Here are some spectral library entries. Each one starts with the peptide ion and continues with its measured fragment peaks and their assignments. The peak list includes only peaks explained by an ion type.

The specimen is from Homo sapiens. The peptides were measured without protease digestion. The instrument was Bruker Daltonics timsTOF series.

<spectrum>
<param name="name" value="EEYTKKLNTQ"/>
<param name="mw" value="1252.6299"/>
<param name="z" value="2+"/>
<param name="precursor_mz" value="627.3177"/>
<Mz>259.087 505.185 523.207 603.340 714.412 731.435 761.370 779.387 815.464 832.480 874.465 892.468 977.530 978.519 988.495 995.547 1006.512 1079.562 1089.549 1107.563 1124.572 1125.590 1253.625</Mz>
<h>2 3 1 6 2 7 2 3 4 12 3 5 2 4 2 21 5 2 6 6 6 3 100</h>
<assignment>"b2" "b4-H2O" "b4" "y5" "y6-NH3" "y6" "b6-H2O" "b6" "y7-NH3" "y7" "b7-H2O" "b7" "y8-H2O" "y8-NH3" "b8-H2O" "y8" "b8" "a9" "b9-H2O" "b9" "y9" "y9 13C" "parent"</assignment>
</spectrum>
Reliability: 99%

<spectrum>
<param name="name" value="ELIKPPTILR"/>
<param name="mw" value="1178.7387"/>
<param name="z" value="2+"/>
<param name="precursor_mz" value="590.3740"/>
<Mz>243.130 412.767 484.315 502.331 582.367 599.384 678.421 679.411 696.434 807.501 824.528 937.616 1179.738</Mz>
<h>2 4 2 2 1 13 1 6 100 2 20 10 37</h>
<assignment>"b2" "y7(2+)" "b4" "y4" "y5-NH3" "y5" "b6" "y6-NH3" "y6" "y7-NH3" "y7" "y8" "parent"</assignment>
</spectrum>
Reliability: 99%